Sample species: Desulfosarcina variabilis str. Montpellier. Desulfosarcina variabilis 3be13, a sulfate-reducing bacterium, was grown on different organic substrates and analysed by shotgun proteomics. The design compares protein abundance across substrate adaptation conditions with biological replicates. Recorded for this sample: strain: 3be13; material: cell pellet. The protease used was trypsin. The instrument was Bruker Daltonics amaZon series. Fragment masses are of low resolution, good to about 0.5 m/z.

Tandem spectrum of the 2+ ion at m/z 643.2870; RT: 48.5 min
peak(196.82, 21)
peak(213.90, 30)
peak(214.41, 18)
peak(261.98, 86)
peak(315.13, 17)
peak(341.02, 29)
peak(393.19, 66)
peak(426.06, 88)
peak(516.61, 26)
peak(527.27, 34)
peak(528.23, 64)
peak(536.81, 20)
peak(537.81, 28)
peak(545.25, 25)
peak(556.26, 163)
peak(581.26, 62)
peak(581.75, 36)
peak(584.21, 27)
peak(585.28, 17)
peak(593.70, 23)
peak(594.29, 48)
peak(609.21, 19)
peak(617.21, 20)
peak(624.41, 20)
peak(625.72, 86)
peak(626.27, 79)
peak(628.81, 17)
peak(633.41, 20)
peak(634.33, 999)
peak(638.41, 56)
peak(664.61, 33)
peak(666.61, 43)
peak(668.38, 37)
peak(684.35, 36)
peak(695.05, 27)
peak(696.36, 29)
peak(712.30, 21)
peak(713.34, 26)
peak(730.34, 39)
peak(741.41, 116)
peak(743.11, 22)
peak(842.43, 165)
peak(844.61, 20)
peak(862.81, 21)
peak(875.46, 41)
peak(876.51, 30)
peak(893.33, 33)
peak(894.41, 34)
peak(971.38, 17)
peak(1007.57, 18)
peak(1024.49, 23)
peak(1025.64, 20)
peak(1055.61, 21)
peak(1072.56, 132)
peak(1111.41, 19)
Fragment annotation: parent-H2O^2 at 634.33, y7 at 842.43, y4 at 556.26, y9 at 1072.56, y6 at 741.41, b4-H2O at 426.06, y2 at 261.98, y3 at 393.19, b5-NH3 at 528.23, b8-H2O at 875.46, b7 at 730.34, y5 at 684.35, b5-H2O at 527.27, b8 at 893.33, b6-H2O at 584.21, b7-NH3 at 713.34, b5 at 545.25, b9 at 1024.49, b7-H2O at 712.30, y9^2 at 536.81, b10 at 1111.41, b3 at 315.13
Hits:
1. VNTETGQYMSR, firm
PTMs: none; Monoisotopic mass: 1284.5769 Da; Mass error: -13.5 ppm